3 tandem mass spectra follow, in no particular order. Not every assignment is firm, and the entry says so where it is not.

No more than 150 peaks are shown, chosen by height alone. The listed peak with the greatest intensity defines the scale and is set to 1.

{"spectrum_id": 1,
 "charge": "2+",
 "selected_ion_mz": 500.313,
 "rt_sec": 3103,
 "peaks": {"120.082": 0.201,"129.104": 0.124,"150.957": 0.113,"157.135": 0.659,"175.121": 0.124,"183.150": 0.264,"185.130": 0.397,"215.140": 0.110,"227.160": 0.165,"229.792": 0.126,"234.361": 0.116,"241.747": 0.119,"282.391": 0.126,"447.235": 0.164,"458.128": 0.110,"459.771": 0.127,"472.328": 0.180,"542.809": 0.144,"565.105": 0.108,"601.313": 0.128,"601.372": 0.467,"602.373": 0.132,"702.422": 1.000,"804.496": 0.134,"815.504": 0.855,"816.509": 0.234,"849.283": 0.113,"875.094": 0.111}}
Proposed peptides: {"AIITELLAR": "95%"}
PTMs: none; Bond coverage: 5 of 8; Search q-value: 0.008; Protein's organism: Trichoplusia ni; Observed mass: 998.611 Da
Identified fragments:
| m/z | ion |
|---|---|
| 157.14 | a_2 |
| 175.12 | y_1 |
| 185.13 | b_2 |
| 215.14 | internal IT |
| 472.33 | y_4 |
| 601.37 | y_5 |
| 602.37 | y_5 isotope |
| 702.42 | y_6 |
| 815.50 | y_7 |
| 816.51 | y_7 isotope |

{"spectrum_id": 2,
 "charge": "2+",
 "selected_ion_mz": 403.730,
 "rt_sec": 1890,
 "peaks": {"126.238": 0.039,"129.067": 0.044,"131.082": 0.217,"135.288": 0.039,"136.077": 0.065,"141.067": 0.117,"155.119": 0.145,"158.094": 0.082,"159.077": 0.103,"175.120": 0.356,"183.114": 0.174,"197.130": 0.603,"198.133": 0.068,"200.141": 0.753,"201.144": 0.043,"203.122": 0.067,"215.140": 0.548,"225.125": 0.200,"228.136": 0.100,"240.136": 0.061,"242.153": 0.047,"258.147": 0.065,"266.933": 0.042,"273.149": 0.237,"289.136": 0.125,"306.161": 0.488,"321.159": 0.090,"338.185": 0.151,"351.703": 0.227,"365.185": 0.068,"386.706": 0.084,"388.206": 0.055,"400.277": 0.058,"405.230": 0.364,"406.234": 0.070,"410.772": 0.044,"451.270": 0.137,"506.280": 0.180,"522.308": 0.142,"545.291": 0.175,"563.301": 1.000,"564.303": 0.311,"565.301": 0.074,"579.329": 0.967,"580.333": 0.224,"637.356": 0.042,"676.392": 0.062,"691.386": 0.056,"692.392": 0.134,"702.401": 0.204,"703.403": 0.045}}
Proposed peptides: {"NLGALYR": "90%"}
PTMs: none; Bond coverage: 5 of 6; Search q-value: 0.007; Protein's organism: Trichoplusia ni; Observed mass: 805.445 Da
Identified fragments:
| m/z | ion |
|---|---|
| 136.08 | immonium Y |
| 158.09 | y_1-NH3 |
| 175.12 | y_1 |
| 200.14 | a_2 |
| 201.14 | a_2 isotope |
| 228.14 | b_2 |
| 242.15 | internal LGA |
| 321.16 | y_2-NH3 |
| 338.19 | y_2 |
| 451.27 | y_3 |
| 522.31 | y_4 |
| 579.33 | y_5 |
| 580.33 | y_5 isotope |

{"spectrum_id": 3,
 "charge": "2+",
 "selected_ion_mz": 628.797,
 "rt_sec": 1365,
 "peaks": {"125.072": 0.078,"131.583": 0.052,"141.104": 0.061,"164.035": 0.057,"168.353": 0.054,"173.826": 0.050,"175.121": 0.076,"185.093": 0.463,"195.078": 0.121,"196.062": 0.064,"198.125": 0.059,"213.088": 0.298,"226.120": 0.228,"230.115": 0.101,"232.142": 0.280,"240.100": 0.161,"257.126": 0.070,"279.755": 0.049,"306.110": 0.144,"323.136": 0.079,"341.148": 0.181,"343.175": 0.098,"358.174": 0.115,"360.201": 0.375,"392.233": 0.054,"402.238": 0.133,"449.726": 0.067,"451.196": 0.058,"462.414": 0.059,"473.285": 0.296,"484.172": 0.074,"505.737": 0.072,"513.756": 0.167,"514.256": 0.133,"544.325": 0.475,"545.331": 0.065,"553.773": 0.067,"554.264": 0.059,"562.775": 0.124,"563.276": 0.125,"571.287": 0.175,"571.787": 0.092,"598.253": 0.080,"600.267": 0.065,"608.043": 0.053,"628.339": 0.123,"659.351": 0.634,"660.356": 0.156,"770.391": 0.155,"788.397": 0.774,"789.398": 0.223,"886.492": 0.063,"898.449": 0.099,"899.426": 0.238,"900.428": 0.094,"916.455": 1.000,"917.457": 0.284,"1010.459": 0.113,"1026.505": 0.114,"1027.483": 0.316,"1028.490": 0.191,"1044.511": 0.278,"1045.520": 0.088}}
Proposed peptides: no peptide assigned
Observed mass: 1255.579 Da

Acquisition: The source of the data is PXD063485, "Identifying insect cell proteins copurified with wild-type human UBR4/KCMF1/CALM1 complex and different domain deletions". Organism: Trichoplusia ni. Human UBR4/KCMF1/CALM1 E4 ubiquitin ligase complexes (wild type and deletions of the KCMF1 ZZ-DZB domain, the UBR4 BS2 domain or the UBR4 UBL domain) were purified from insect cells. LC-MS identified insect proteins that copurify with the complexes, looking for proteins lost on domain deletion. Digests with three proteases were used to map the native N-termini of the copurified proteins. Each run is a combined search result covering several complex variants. Conditions of this sample: strain: High Five cells; material: purified recombinant human UBR4/KCMF1/CALM1 complex with copurified insect proteins; extract: HisTrap affinity and size-exclusion purification. The digesting enzyme was trypsin. The instrument in this experiment was Orbitrap Exploris 480; ions were fragmented by HCD.